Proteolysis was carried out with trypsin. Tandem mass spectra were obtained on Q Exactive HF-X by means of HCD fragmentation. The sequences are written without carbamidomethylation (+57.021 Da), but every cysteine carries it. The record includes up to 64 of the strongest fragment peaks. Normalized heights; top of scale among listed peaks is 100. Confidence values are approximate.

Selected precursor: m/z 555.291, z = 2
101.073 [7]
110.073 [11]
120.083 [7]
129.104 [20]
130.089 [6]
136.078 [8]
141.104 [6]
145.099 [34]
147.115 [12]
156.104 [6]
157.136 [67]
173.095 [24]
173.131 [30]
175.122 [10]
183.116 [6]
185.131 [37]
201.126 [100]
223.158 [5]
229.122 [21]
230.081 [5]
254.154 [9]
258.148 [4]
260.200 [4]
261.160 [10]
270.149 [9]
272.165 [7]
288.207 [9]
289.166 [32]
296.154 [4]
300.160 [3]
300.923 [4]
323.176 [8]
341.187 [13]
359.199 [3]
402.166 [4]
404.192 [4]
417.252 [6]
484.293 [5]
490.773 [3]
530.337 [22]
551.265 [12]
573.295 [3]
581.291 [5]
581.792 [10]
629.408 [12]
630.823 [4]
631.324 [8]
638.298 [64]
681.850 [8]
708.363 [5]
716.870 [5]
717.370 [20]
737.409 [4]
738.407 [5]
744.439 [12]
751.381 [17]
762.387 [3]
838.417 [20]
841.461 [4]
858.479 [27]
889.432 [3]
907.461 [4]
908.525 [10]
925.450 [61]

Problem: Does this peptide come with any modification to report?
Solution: No modification to report.

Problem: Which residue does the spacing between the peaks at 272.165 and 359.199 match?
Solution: A difference of 87.034 is observed; it matches serine (S), residue mass 87.032.

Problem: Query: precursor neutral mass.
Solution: Taking the proton mass 1.00728 off the m/z and then multiplying by 2 gives 1108.567 Da.

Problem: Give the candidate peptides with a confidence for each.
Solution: ALSSISFDNR
Estimated confidence: confident, 99%

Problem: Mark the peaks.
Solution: 157.136 a2, 638.298 y5, 925.450 y8, 185.131 b2, 289.166 y2, 838.417 y7, 751.381 y6, 341.187 b4-H2O, 551.265 y4, 175.122 y1, 254.154 b3-H2O, 272.165 b3, 120.083 immonium F, 404.192 y3, 359.199 b4

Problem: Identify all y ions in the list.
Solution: y1, y2, y3, y4, y5, y6, y7 and y8.